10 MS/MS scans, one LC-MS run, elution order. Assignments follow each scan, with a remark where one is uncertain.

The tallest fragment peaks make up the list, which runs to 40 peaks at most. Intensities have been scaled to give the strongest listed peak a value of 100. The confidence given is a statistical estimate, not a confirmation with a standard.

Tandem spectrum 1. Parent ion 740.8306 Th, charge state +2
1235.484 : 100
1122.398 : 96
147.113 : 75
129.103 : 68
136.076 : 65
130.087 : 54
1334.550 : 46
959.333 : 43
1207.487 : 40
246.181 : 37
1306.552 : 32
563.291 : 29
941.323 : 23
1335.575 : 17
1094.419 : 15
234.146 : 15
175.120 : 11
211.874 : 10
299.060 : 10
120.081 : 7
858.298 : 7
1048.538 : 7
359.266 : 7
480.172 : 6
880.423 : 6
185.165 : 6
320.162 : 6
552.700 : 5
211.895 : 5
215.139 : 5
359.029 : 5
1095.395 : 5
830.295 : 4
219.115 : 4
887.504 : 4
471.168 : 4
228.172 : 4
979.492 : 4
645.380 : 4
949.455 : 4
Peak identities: y1 +K (147.113) | y2 +V (246.181) | y3 +L (359.266) | y9++ (563.291) | b8 (959.333) | b8++ (480.172) | b9 +Y (1122.398) | b10 +L (1235.484) | b11 +V (1334.550) | y1-H2O (129.103) | y1-NH3 (130.087) | y2-H2O (228.172) | b8-H2O (941.323) | b8-H2O++ (471.168) | b9-H2O++ (552.700) | a10 (1207.487) | a11 (1306.552) | imm. Y (136.076)
Peptide matches:
1. C(pyrocam)PDC(cam)GRETYLVK [0.70]

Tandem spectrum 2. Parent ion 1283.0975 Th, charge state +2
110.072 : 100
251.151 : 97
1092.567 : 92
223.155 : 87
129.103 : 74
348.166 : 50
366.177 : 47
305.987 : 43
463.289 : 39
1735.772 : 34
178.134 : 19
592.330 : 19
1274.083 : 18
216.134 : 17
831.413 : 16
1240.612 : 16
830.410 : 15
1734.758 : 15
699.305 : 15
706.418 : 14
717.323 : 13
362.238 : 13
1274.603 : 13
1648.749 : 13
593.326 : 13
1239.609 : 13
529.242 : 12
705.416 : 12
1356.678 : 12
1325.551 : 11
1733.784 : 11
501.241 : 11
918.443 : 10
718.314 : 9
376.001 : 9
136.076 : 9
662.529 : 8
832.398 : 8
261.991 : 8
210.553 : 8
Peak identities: y3 +SKK (362.238) | y4 +T (463.289) | y5 +E (592.330) | y6 +I (705.416) | y10 (1239.609) | y14 (1733.784) | b2 +HL (251.151) | b3 +D (366.177) | b4 +Y (529.242) | b6 +ST (717.323) | b7 +L (830.410) | y1-H2O (129.103) | b3-H2O (348.166) | b6-H2O (699.305) | a2 (223.155) | internal SK (216.134) | imm. H (110.072) | imm. Y (136.076) | y6 iso1 (706.418) | b7 iso1 (831.413) | y10 iso1 (1240.612)
Peptide matches:
1. HLDYSTLSYEDNYEQIETSKK selected as M+2 [0.95]
Matched intensity: 66%

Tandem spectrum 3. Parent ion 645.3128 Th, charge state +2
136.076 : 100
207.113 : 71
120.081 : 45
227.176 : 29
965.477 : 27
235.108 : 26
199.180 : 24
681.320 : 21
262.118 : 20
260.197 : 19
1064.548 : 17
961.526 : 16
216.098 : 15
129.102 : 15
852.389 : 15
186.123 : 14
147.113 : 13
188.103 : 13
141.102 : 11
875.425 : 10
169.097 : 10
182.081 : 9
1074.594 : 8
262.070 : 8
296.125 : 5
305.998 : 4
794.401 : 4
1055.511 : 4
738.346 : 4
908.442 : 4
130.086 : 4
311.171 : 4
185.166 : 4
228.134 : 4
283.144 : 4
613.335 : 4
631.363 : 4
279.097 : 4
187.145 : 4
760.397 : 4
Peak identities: y1 +Y (182.081) | y2 +N (296.125) | y5 +K(cam)AE (681.320) | y6 +I (794.401) | y7 +N (908.442) | y8 +F (1055.511) | b2 +AY (235.108) | y2-NH3 (279.097) | a2 (207.113) | internal NI (228.134) | internal FN (262.118) | imm. F (120.081) | imm. Y (136.076)
Peptide matches:
1. AYFNIK(cam)AENY [0.60]
2. AYFNIKAE(cam)NY [0.15]
Positional isomers that this scan does not fully resolve.

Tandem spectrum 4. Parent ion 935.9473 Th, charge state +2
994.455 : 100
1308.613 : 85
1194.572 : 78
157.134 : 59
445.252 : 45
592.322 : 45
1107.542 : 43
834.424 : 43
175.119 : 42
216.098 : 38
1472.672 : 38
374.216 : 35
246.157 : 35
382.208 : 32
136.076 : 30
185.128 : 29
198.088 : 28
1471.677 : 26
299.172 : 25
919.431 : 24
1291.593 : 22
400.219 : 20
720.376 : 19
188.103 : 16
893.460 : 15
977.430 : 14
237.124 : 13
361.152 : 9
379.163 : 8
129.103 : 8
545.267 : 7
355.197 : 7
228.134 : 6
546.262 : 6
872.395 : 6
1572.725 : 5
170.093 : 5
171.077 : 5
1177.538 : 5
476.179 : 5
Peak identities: y1 +R (175.119) | y2 +A (246.157) | y3 +Q (374.216) | y4 +A (445.252) | y5 +F (592.322) | y6 +Q (720.376) | y7 +N (834.424) | y8 +C(cam) (994.455) | y9 +L (1107.542) | y10 +S (1194.572) | y11 +N (1308.613) | y12 +Y (1471.677) | y13 +T (1572.725) | b2 +AI (185.128) | b3 +N (299.172) | b4 +T (400.219) | y8-NH3 (977.430) | y10-NH3 (1177.538) | y11-NH3 (1291.593) | b4-H2O (382.208) | b5-NH3 (546.262) | a2 (157.134) | internal NT-CO (188.103) | internal NT-H2O (198.088) | internal NT (216.098) | internal IN (228.134) | internal SLC(cam) (361.152) | internal NTY (379.163) | imm. Y (136.076) | y12 iso1 (1472.672)
Peptide matches:
1. AINTYNSLC(cam)NQFAQAR [0.99]
Precursor mass error: +0.5 ppm; Matched intensity: 91%; Peptide ends: one end was not made by the enzyme

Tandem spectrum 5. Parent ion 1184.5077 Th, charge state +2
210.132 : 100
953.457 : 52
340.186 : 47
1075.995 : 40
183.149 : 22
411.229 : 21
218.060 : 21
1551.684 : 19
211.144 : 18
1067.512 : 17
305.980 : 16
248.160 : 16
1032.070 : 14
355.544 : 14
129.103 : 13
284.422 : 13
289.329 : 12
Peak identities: y2 +TK (248.160) | y3 +Y (411.229) | y8 (953.457) | y9 +N (1067.512) | b2 +GC(cam) (218.060) | y1-H2O (129.103) | internal PLE (340.186)
Peptide matches:
1. GC(cam)PLEC(cam)VWC(cam)HNPESQTYTK selected as M+2 [0.90]
Matched intensity: 41%

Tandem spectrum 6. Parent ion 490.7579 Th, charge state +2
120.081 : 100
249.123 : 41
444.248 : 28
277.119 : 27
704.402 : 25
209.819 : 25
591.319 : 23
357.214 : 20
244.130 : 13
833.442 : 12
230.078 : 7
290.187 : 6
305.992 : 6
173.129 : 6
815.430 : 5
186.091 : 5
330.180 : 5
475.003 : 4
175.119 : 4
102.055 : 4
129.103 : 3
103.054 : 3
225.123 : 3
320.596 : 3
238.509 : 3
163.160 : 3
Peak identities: y2 +D(-h2o)K (244.130) | y3 +I (357.214) | y4 +S (444.248) | y5 +F (591.319) | y6 +I (704.402) | y7 +E (833.442) | b2 +FE (277.119) | y1-H2O (129.103) | y7-H2O (815.430) | a2 (249.123) | imm. E (102.055) | imm. F (120.081)
Peptide matches:
1. FEIFSID(-h2o)K [0.90]
Precursor mass error: -0.2 ppm; Matched intensity: 79%

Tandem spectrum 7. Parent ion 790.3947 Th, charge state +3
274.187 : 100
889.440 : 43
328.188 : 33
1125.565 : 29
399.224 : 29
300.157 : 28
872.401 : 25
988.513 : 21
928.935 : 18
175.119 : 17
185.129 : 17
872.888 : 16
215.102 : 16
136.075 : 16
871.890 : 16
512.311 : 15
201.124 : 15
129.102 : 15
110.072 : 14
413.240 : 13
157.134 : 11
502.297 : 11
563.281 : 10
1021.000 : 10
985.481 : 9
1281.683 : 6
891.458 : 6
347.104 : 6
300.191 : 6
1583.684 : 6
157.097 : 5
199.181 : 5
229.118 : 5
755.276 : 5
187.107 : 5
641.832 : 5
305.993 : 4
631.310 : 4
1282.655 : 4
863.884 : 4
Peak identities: y1 +R (175.119) | y2 +V (274.187) | y4 +ID (502.297) | y8 (889.440) | y9 +V (988.513) | y10 +H (1125.565) | y10++ (563.281) | y16++ (871.890) | b2 +VD (215.102) | b3 +I (328.188) | b4 +A (399.224) | b5 +L (512.311) | y5-H2O++ (300.157) | y8-NH3 (872.401) | a2 (187.107) | a3 (300.191) | internal GV-CO (129.102) | internal GV (157.097) | internal IA-CO (157.134) | internal IA (185.129) | internal DI-CO (201.124) | internal DI (229.118) | internal C(cam)DA (347.104) | internal DIAL (413.240) | imm. H (110.072)
Peptide matches:
1. VDIALIC(cam)DADGVHVGQSDIDVR selected as M+2 [0.99]
Matched intensity: 81%

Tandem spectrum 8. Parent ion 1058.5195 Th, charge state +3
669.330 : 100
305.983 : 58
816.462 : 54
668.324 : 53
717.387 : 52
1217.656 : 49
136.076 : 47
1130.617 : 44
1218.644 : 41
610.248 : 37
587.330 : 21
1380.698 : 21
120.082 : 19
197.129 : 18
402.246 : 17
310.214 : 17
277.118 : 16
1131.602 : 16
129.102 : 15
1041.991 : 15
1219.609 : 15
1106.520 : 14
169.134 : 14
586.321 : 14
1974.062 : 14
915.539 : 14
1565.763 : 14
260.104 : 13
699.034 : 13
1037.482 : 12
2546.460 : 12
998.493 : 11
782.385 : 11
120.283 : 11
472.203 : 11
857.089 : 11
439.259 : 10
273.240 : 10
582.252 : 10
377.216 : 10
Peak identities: y3 +NLR (402.246) | y6 +SLD (717.387) | y7 +V (816.462) | y8 +V (915.539) | y11 +GGT (1130.617) | y12 +S (1217.656) | y13 +Y (1380.698) | y15 +NA (1565.763) | b5 (610.248) | b10 (1106.520) | b11 +I (1219.609) | a5 (582.252) | imm. Y (136.076)
Peptide matches:
1. DDIHEPQTGLIC(cam)VENAYSGGTVVSLDNLR selected as M+1 [0.85]
Matched intensity: 41%

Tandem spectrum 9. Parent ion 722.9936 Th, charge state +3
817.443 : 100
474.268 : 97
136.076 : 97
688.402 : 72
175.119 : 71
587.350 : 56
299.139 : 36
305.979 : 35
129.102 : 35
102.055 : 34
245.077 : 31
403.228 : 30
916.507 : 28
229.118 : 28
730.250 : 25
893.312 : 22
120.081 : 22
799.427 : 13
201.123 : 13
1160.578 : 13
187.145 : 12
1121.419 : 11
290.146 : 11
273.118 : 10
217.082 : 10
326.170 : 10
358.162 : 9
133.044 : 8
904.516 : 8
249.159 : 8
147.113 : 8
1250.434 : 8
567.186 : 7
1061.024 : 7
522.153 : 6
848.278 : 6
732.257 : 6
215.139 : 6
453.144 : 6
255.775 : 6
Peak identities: y1 +R (175.119) | y2 +D (290.146) | y3 +I (403.228) | y4 +A (474.268) | y5 +L (587.350) | y6 +T (688.402) | y7 +E (817.443) | y8 +V (916.507) | y10 +DE (1160.578) | b6 (730.250) | b7 +Y (893.312) | b9 +ID (1121.419) | y2-NH3 (273.118) | y7-H2O (799.427) | a2 (299.139) | internal TL-CO (187.145) | internal ID-CO (201.123) | internal TL (215.139) | internal DE-CO (217.082) | internal ID (229.118) | internal DE (245.077) | internal IDE (358.162) | internal C(cam)EY (453.144) | imm. E (102.055) | imm. C(cam) (133.044) | imm. Y (136.076)
Peptide matches:
1. YYGGC(cam)EYIDEVETLAIDR selected as M+1 [0.99]
Matched intensity: 83%

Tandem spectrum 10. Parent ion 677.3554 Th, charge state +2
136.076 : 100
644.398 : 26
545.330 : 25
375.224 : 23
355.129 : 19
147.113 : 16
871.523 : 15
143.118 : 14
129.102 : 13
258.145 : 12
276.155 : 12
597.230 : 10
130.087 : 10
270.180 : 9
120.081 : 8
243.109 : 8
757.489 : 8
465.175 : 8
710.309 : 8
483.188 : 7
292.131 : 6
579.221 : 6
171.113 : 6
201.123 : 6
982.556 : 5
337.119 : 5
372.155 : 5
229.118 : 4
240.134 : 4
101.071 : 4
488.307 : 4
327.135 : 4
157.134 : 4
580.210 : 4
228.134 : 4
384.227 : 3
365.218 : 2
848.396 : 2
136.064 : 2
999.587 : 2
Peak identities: y1 +K (147.113) | y2 +E (276.155) | y3 +V (375.224) | y4 +I (488.307) | y5 +G (545.330) | y6 +V (644.398) | y7 +I (757.489) | y8 +N (871.523) | y9 +Q (999.587) | b2 +(fo)-YY (355.129) | b3 +Q (483.188) | b4 +N (597.230) | b5 +I (710.309) | y1-H2O (129.102) | y1-NH3 (130.087) | y2-H2O (258.145) | y9-NH3 (982.556) | b2-H2O (337.119) | b3-H2O (465.175) | b4-H2O (579.221) | b4-NH3 (580.210) | b7-H2O (848.396) | a2 (327.135) | internal GI-CO (143.118) | internal GI (171.113) | internal VE-CO (201.123) | internal NI (228.134) | internal VE (229.118) | internal QN (243.109) | internal IVG (270.180) | internal YQ (292.131) | internal NIVG (384.227) | imm. Q (101.071) | imm. Y (136.076)
Peptide matches:
1. (fo)-YYQNIVGIVEK [0.75]

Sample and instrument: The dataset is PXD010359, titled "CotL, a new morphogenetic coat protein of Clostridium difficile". The sample derives from Clostridioides difficile 630. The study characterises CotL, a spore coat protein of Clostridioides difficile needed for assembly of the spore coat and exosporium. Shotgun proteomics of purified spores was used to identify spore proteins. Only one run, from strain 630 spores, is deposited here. Conditions of this sample: strain: 630; material: spores; extract: total spore proteins, urea 8 M. Digestion was done with trypsin. Instrument = Q Exactive HF; fragmentation = HCD.